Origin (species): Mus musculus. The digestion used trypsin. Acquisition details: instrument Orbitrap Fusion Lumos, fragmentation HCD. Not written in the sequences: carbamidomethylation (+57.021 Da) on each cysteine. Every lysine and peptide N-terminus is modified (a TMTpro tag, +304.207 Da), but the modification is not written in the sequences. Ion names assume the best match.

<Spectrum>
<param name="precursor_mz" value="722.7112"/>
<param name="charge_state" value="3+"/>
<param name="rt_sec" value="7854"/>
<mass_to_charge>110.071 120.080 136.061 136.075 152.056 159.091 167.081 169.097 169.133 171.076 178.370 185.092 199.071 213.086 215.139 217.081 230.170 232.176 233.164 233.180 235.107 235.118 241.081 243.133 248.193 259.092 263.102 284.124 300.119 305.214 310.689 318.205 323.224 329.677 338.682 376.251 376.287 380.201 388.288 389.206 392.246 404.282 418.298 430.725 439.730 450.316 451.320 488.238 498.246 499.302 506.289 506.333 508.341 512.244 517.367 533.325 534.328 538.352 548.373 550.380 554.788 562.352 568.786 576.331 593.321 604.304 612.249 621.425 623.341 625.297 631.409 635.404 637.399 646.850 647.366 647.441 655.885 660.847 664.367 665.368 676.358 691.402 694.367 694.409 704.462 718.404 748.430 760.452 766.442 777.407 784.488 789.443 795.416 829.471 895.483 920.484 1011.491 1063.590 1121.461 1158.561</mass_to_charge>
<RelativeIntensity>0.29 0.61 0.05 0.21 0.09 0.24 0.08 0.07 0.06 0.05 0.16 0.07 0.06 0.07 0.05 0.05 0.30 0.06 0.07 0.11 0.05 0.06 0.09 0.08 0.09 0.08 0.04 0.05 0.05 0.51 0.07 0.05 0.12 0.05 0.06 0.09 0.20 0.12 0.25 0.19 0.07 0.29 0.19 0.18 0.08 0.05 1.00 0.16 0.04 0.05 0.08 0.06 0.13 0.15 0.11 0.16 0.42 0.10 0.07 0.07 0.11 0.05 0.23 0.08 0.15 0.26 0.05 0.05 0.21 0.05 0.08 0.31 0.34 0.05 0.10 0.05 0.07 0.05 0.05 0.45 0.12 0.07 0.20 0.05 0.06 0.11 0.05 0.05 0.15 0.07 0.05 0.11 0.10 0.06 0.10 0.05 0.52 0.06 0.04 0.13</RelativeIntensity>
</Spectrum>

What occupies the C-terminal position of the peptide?
Lysine, written K.

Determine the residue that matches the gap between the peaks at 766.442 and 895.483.
The observed gap, 129.041, agrees with the residue mass of glutamate (E), 129.043.

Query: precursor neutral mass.
The m/z less the proton mass (1.00728), all multiplied by 3, is 2165.112 Da.

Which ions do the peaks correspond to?
y1 +K 451.320, y2 +W 637.399, y3 +E 766.442, y4 +E 895.483, b1 +S 392.246, b3 +GG 506.289, b4 +S 593.321, b5 +T 694.367, b6 +T 795.416, b8 +TD 1011.491, b9 +F 1158.561, y2-NH3^2 310.689, y3-H2O 748.430, y4-NH3^2 439.730, b5-H2O 676.358, b6-H2O 777.407, Imm-F 120.080, Imm-W 159.091, whole tag 305.214

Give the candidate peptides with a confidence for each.
SGGSTTTDFLEEWK
Reliability: very strong

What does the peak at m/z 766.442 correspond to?
The peak at m/z 766.442 belongs to y3, i.e. the last 3 residues (EWK), charge 1+.

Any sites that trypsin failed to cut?
Count: 0.

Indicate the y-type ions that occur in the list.
y1, y2, y3 and y4.

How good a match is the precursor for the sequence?
That is an error of -0.9 ppm, since the calculated m/z is 722.7119.